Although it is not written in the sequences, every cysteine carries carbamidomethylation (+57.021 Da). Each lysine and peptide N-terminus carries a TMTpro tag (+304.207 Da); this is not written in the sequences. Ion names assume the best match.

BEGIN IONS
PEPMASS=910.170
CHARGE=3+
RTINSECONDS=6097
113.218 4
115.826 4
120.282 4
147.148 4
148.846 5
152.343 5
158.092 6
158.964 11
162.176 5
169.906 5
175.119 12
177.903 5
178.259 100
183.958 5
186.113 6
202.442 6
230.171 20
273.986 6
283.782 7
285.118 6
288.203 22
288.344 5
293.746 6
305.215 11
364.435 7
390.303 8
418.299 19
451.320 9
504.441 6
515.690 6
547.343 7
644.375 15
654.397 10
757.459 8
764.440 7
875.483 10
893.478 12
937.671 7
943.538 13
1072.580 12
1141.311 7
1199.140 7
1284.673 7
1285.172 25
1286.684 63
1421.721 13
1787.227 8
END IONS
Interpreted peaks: 175.119 = y1 +R, 288.203 = y2 +I, 644.375 = y5 +LNE, 757.459 = y6 +L, 943.538 = y7 +W, 1072.580 = y8 +E, 1421.721 = y11 +GYE, 418.299 = b1 +L, 547.343 = b2 +E, 875.483 = b5 +QAE, 654.397 = b6²⁺ +K, 764.440 = b8²⁺ +GY, 893.478 = b10²⁺ +EE, 158.092 = y1-NH3, 390.303 = a1, 305.215 = intact tag
Top candidate: LEQAEKGYEEWLLNEIR (0.99)
Theoretical neutral mass: 2727.4729 Da

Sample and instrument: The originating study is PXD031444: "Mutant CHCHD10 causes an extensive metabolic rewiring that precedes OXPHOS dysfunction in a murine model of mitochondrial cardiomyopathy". The sample analysed here came from Mus musculus. Experimental condition: material: heart. Proteins were digested with trypsin. MS2 spectra: HCD, acquired on Orbitrap Fusion Lumos.